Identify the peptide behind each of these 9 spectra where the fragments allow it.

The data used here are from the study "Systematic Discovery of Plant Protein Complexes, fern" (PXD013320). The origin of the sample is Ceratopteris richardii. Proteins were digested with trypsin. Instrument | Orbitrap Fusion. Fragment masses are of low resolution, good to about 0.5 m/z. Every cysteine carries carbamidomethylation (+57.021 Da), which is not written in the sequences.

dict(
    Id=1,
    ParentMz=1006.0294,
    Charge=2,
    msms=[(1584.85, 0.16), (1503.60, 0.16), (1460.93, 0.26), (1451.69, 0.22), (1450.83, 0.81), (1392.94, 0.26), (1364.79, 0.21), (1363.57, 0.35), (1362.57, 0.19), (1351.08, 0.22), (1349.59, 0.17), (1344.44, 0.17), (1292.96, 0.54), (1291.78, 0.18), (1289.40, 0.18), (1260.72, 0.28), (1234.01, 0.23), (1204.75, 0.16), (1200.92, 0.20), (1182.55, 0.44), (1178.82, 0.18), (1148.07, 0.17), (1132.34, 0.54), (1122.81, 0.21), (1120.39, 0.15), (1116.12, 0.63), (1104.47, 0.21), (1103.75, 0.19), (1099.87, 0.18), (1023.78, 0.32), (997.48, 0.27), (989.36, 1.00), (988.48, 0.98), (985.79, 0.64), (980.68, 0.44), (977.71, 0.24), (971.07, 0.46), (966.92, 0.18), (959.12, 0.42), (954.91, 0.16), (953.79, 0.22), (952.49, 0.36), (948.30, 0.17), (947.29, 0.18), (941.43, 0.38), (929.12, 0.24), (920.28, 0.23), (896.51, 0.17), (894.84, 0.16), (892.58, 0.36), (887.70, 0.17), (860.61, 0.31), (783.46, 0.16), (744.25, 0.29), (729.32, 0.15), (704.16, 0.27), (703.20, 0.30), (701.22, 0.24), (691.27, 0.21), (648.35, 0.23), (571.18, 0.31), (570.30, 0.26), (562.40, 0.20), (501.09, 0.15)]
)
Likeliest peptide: NYGNISASTVLFVLDELR
Confidence: 0.90
Chemical formula: C90H143N23O29
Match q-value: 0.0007
Organism: Ceratopteris richardii
Observed mass: 2010.044 Da
Stretches of unproven order: N1-I5, V10-L11, V13-R18
Ion assignments: 703.20 [b7-NH3]; 744.25 [y6]; 562.40 [b5]; 1103.75 [y9]; 1362.57 [y12]; 1291.78 [y11]; 1349.59 [b13-NH3]; 1204.75 [y10]; 1120.39 [b11]

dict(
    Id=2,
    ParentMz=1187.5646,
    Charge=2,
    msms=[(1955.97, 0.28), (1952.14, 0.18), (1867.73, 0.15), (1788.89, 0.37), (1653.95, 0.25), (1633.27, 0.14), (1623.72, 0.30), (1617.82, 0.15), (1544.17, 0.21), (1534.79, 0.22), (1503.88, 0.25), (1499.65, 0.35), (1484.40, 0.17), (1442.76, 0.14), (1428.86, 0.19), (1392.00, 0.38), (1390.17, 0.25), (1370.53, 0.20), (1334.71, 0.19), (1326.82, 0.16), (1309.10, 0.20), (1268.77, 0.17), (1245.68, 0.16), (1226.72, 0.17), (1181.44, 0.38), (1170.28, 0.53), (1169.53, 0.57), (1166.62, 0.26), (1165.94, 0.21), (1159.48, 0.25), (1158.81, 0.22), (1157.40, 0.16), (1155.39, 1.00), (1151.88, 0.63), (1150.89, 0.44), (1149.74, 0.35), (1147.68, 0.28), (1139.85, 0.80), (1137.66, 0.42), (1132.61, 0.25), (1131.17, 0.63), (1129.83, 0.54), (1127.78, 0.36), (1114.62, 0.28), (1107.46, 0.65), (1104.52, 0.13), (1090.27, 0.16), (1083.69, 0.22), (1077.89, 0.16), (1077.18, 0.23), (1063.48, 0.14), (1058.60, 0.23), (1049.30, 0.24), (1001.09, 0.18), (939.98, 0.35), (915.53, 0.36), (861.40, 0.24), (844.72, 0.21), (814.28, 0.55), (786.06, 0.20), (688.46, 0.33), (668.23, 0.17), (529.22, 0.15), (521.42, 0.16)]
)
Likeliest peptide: TYASNNTTYINSETPPLSSWK
Confidence: 0.90
Chemical formula: C105H156N26O37
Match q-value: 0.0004
Organism: Ceratopteris richardii
Observed mass: 2373.115 Da
Stretches of unproven order: T1-I10, S12-E13, P15-L17, S18-K21
Ion assignments: 1131.17 [y10]; 814.28 [y7]; 915.53 [y8]; 1245.68 [y11]; 1867.73 [b17]

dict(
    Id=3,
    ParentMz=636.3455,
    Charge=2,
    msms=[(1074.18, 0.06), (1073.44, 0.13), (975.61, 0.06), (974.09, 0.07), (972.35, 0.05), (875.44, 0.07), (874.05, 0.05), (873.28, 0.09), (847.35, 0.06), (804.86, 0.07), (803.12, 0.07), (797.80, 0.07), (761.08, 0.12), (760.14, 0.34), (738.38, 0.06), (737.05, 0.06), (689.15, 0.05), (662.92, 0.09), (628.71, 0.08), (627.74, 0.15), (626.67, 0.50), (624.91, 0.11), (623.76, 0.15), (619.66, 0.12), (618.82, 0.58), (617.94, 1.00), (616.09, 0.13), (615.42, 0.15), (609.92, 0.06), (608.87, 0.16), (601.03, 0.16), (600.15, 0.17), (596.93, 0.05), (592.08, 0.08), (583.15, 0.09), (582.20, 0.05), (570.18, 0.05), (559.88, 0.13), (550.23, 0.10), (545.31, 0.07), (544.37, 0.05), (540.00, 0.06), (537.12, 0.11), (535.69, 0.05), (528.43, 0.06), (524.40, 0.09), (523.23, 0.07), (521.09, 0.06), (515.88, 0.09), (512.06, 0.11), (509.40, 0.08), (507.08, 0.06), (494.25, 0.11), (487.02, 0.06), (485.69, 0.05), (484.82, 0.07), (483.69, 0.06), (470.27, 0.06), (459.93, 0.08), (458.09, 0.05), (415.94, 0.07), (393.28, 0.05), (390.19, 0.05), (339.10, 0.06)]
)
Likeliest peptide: VVVTIGASEDGPK
Confidence: 0.90
Chemical formula: C55H94N14O20
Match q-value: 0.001
Organism: Ceratopteris richardii
Observed mass: 1270.676 Da
Stretches of unproven order: V3-T4, G6-S8, D10-K13
Ion assignments: 760.14 [y8]; 1073.44 [y11]; 761.08 [y8 iso1]; 494.25 [b5-H2O]; 537.12 [y11++]; 512.06 [b5]; 873.28 [y9]; 545.31 [y5]; 415.94 [y4]

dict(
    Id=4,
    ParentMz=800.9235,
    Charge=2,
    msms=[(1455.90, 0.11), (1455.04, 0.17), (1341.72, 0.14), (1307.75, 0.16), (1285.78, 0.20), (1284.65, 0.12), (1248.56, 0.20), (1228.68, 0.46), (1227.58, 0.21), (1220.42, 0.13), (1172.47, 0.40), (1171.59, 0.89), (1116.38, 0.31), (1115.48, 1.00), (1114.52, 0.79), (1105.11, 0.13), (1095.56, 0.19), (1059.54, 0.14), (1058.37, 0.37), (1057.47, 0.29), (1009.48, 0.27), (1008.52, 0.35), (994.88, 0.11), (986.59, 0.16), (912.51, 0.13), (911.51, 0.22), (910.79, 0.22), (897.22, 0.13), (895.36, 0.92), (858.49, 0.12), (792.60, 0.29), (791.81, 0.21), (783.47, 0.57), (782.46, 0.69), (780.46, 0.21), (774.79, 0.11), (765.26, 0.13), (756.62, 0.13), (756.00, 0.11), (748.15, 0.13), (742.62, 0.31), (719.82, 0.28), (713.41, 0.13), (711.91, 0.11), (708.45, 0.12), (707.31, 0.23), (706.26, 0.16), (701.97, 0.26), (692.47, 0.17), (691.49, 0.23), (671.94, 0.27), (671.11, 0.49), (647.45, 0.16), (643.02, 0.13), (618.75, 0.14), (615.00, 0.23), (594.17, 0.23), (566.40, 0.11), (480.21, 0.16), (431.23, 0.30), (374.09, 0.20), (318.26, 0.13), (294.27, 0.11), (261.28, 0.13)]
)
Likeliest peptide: LFIIGFQGGSTGEFK
Confidence: 0.99
Chemical formula: C76H113N17O21
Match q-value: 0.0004
Organism: Ceratopteris richardii
Observed mass: 1599.832 Da
Stretches of unproven order: L1-F2, G8-T11, G12-E13, F14-K15
Ion assignments: 1114.52 [y11]; 782.46 [y8]; 671.11 [y13++]; 1057.47 [y10]; 707.31 [y7-H2O]; 691.49 [b6]; 791.81 [p-H2O++]; 1227.58 [y12]; 374.09 [b3]; 1307.75 [b13]; 480.21 [y4]; 261.28 [b2]; 858.49 [b8-H2O]; 708.45 [y7-H2O iso1]; 294.27 [y2]

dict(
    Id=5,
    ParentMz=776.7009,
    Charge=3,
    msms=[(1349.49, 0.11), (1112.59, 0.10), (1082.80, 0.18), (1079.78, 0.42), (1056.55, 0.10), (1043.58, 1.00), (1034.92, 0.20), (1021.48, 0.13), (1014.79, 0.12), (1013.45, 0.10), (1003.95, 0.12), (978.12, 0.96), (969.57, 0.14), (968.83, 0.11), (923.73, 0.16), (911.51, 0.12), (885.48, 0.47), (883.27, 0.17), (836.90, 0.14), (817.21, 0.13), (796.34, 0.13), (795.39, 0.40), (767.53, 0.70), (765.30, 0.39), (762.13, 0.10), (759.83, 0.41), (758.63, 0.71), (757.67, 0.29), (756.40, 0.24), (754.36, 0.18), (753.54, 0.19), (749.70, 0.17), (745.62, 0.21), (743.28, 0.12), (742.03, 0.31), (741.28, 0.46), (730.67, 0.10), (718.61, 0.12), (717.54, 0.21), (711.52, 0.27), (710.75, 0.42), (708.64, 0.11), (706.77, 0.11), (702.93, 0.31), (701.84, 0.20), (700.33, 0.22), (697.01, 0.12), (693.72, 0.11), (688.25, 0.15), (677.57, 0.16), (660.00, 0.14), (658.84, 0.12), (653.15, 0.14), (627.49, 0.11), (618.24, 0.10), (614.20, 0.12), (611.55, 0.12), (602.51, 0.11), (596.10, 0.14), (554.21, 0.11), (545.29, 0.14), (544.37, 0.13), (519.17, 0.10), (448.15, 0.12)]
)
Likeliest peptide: GNAMWNELHAPAGALYSWDPK
Confidence: 0.99
Chemical formula: C106H150N28O30S
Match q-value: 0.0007
Organism: Ceratopteris richardii
Observed mass: 2327.081 Da
Stretches of unproven order: G1-A3, W5-L8, H9-P11, A12-G13, Y16-S17, W18-K21
Ion assignments: 1043.58 [y18++]; 978.12 [y17++]; 758.63 [b15-H2O++]; 767.53 [b15++]; 710.75 [b14++]; 795.39 [y6]; 545.29 [y4]; 796.34 [y6 iso1]; 614.20 [y5-H2O]; 611.55 [b11++]; 1349.49 [b13]; 706.77 [y13++]

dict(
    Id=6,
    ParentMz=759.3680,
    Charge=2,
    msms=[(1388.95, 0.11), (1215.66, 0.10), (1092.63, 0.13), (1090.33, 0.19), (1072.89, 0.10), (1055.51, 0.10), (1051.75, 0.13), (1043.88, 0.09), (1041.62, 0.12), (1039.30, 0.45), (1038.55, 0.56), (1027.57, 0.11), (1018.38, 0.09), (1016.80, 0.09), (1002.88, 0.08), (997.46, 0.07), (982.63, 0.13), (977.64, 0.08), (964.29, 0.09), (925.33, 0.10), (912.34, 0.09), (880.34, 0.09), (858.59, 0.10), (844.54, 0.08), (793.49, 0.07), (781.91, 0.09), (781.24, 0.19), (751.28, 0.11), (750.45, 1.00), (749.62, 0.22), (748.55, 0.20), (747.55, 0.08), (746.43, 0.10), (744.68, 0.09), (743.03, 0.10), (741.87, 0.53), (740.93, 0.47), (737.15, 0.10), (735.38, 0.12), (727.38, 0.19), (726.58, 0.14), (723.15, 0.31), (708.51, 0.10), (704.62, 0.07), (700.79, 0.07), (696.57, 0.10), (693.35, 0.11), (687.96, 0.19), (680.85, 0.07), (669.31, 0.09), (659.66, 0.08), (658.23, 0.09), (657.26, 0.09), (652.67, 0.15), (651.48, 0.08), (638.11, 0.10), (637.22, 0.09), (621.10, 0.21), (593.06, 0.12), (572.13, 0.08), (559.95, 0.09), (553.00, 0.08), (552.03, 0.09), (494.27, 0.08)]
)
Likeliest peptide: QFSQM(+15.99)IESGFLSK
Confidence: 0.90
Chemical formula: C67H104N16O22S
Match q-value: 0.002
Observed mass: 1516.721 Da
Stretches of unproven order: Q1-Q4, I6-G9, F10-K13
Ion assignments: 750.45 [p-H2O++]; 621.10 [b5-NH3]; 1027.57 [y9]; 638.11 [b5]; 880.34 [b7 or y8]; 494.27 [y4]

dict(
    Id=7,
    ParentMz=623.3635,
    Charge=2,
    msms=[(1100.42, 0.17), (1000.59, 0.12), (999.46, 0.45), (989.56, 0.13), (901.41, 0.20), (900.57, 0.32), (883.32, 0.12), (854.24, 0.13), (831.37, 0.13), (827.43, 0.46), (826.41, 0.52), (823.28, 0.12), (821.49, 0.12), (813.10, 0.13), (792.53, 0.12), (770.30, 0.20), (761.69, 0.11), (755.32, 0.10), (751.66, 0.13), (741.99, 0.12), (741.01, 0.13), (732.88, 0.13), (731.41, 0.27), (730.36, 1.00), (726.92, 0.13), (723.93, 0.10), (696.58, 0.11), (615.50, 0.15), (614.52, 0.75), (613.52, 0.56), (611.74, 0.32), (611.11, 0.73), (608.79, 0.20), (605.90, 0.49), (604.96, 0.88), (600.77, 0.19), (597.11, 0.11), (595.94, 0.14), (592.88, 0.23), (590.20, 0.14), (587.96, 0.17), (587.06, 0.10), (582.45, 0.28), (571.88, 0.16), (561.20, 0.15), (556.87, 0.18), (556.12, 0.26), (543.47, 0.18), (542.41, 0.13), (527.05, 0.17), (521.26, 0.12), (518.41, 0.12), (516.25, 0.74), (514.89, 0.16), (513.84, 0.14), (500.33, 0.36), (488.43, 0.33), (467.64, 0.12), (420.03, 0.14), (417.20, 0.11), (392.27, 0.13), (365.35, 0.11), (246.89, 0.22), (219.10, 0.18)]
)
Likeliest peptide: VFVGLPTTGGVAK
Confidence: 0.85
Other candidates: something unlisted [0.15]
Chemical formula: C58H96N14O16
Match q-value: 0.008
Observed mass: 1244.712 Da
Stretches of unproven order: V1-F2, G4-L5, P6-K13
Ion assignments: 730.36 [y8]; 614.52 [p-H2O++]; 516.25 [b5]; 999.46 [y11]; 500.33 [y11++]; 900.57 [y10]; 731.41 [y8 iso1]; 901.41 [y10 iso1]; 219.10 [a2]; 1000.59 [y11 iso1]

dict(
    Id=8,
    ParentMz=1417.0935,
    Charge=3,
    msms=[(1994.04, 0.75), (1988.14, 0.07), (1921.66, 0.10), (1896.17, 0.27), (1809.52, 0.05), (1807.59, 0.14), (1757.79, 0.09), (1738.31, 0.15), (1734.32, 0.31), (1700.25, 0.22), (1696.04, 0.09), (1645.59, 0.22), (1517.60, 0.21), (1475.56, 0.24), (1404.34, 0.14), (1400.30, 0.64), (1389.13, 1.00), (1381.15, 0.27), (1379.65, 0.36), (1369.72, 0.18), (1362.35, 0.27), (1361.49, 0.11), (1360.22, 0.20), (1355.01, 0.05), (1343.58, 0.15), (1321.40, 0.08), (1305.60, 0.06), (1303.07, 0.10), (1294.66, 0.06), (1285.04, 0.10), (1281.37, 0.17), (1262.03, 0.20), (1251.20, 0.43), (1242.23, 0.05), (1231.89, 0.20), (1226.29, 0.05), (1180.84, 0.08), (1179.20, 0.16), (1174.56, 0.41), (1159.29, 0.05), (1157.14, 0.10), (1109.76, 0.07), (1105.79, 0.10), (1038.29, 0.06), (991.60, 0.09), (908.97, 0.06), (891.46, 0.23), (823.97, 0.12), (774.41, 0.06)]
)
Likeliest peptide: no confident match
Observed mass: 4248.259 Da

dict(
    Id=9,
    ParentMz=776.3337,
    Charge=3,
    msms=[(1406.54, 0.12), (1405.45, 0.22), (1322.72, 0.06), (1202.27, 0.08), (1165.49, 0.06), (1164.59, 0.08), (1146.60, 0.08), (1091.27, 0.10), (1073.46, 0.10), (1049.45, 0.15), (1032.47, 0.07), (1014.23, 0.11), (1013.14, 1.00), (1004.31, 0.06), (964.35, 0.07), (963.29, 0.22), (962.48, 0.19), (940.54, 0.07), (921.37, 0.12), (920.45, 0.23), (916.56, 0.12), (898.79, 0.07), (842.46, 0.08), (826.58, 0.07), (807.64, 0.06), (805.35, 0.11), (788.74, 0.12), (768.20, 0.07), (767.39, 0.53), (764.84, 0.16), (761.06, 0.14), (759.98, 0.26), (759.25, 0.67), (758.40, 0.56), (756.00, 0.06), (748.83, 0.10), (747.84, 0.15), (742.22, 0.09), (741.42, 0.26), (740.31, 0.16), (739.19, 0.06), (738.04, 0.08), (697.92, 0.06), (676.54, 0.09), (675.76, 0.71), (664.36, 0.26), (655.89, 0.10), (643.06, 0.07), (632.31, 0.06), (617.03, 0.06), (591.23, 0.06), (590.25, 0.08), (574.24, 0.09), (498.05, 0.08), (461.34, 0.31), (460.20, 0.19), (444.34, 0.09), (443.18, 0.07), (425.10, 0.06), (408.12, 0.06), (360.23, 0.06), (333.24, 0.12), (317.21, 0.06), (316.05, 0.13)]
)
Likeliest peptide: (+42.01)-MEVESVDMEATEQSESDALGK
Confidence: 0.50
Other candidates: ADEIDLSM(+15.99)EEESSQEESLNR [0.15]; something unlisted [0.35]
Another sequence also explains some of the peaks.
Observed mass: 2325.979 Da
Ion assignments, assuming the first: 1013.14 [y19++]; 963.29 [b8]; 916.56 [y9-H2O]; 1091.27 [b20++]; 1164.59 [y11]; 590.25 [y6]; 1146.60 [y11-H2O]; 898.79 [y17++]; 964.35 [b8 iso1]; 360.23 [y7++]; 1165.49 [y11 iso1]